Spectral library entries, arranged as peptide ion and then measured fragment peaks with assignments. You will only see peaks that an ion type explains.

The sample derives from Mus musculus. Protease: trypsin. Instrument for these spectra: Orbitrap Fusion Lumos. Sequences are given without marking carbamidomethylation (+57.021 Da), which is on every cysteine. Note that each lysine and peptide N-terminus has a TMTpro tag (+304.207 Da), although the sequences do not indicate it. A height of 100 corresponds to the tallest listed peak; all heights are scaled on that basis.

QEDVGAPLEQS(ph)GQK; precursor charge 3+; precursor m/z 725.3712
305.214 24 cleaved tag
340.186 19 PLE internal
433.273 12 b1
451.320 93 y1
562.351 9 y2-NH3
586.833 16 y8-H3PO4++
636.400 24 y3
677.342 56 b3
705.422 18 y4-H3PO4
776.410 21 b4
833.431 72 b5
833.482 11 y5-H3PO4
876.474 25 a6
904.469 100 b6
Confidence: 0.98